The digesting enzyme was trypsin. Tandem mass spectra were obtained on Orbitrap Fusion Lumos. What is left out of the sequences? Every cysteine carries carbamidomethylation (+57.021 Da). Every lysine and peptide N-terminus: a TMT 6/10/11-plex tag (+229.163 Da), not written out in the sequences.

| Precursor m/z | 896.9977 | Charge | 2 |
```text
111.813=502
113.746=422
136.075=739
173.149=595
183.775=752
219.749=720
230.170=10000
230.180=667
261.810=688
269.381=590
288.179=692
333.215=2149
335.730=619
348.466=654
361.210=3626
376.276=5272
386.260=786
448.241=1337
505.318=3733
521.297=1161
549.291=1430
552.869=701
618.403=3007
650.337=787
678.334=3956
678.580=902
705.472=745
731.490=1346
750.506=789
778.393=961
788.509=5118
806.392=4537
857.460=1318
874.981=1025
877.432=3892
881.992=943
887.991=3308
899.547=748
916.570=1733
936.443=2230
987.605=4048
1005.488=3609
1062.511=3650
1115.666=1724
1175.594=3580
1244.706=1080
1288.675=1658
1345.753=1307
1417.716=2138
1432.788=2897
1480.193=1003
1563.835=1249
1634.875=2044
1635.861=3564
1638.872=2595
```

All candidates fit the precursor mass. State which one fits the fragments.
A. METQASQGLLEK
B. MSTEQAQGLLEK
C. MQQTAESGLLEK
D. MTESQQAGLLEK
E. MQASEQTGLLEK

B
Matching b and y ions: 14 for A, 22 for B, 12 for C, 16 for D and 12 for E.

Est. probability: 0.99
Identified fragments:
376.276,y1
505.318,y2
618.403,y3
731.490,y4
788.509,y5
916.570,y6
987.605,y7
1115.666,y8
1244.706,y9
1345.753,y10
1432.788,y11
361.210,b1
448.241,b2
549.291,b3
678.334,b4
806.392,b5
877.432,b6
1005.488,b7
1062.511,b8
1175.594,b9
1288.675,b10
1417.716,b11
899.547,y6-NH3
333.215,a1
521.297,a3
650.337,a4
778.393,a5
887.991,precursor-H2O(2+)
230.170,intact tag